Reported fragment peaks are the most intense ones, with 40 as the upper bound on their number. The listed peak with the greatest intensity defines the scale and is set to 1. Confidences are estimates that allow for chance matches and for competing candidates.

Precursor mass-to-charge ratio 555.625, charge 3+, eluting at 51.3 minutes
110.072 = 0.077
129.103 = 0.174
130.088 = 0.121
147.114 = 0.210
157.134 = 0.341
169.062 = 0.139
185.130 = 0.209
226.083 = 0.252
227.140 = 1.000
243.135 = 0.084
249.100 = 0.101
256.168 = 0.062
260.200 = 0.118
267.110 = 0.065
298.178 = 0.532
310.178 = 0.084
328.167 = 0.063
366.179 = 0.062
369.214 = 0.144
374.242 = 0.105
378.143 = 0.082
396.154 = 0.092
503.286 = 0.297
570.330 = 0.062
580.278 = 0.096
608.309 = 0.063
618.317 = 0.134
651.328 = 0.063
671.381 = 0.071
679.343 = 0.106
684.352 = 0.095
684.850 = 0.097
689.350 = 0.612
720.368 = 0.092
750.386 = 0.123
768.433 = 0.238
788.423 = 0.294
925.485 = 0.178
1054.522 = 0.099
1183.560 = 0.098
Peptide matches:
* [+42.0106]-ALAALEEHVADENLK (99%)
Elemental formula: C72H117N19O26; Monoisotopic mass: 1663.8417 Da; Cleavages seen: 13 of 14; Protein: Oxidoreductase-like domain-containing protein 1 (OXLD1, Q5BKU9); Observed mass: 1663.853 Da
Peak assignments: 147.114 [y_1]; 260.200 [y_2]; 374.242 [y_3]; 503.286 [y_4]; 618.317 [y_5]; 689.350 [y_6]; 788.423 [y_7]; 925.485 [y_8]; 1054.522 [y_9]; 1183.560 [y_10]; 684.352 [y_12^2+]; 227.140 [b_2]; 298.178 [b_3]; 369.214 [b_4]; 129.103 [y_1-H2O]; 130.088 [y_1-NH3]; 157.134 [LA-CO internal]; 185.130 [LA internal]; 243.135 [LE internal]; 249.100 [EH-H2O internal]; 256.168 [LAA internal]; 267.110 [EH internal]; 366.179 [EHV internal]; 378.143 [EEH-H2O internal]; 396.154 [EEH internal]; 110.072 [imm. H]; 684.850 [y_12^2+ iso1]

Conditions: Species: Homo sapiens. Proteolysis: trypsin. How were the ions fragmented? By HCD.